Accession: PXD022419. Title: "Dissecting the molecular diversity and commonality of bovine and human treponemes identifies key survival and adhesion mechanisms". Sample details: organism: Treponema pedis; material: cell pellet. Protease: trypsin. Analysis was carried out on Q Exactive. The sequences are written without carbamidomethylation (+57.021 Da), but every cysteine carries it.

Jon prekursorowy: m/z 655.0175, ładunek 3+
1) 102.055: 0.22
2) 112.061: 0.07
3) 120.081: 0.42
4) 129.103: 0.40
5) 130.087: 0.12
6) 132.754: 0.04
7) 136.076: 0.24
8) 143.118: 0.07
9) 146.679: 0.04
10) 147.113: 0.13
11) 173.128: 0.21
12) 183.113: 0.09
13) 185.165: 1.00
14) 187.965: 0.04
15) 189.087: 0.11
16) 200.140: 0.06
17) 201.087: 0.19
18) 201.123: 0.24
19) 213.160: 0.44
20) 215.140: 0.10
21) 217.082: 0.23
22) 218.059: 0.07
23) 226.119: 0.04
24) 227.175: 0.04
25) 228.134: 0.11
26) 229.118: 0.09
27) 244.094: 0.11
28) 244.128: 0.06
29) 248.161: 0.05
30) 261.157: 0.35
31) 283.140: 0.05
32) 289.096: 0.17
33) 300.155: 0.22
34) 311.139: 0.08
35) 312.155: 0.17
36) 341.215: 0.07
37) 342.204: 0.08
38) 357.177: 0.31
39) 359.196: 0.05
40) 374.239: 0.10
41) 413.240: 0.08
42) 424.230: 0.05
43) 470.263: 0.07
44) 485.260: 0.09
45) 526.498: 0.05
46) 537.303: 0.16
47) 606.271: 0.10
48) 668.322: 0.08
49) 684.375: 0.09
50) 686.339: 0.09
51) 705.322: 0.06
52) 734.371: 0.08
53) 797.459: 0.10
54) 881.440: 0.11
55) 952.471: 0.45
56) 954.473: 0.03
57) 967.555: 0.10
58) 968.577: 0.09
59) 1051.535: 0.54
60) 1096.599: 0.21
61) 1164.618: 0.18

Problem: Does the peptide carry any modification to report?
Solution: Modifications to report: none.

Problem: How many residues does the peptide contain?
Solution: It contains 17 residues.

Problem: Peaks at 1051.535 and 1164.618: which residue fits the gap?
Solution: Observed difference: 113.083. Matching residue: leucine or isoleucine (L/I). Residue mass: 113.084.

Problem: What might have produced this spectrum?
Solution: ISELENLIVAFKDDQTK, very strong, 99%

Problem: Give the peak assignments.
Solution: immonium E at 102.055 | immonium F at 120.081 | y1-H2O+ at 129.103 | y1-NH3+ at 130.087 | y1+ at 147.113 | a2+ at 173.128 | b2-H2O+ at 183.113 | b2+ at 201.123 | y2+ at 248.161 | b3-H2O+ at 312.155 | int(LEN) at 357.177 | y3-NH3+ at 359.196 | int(LENL) at 470.263 | y5+ at 606.271 | b6-H2O+ at 668.322 | b6+ at 686.339 | y6+ at 734.371 | y7+ at 881.440 | y8+ at 952.471 | y9+ at 1051.535 | y10+ at 1164.618

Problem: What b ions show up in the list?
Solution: b2 and b6.

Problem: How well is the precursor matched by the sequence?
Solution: Referenced to the computed m/z of 655.0176, the error is -0.2 ppm.

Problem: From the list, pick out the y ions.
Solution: y1, y2, y5, y6, y7, y8, y9 and y10.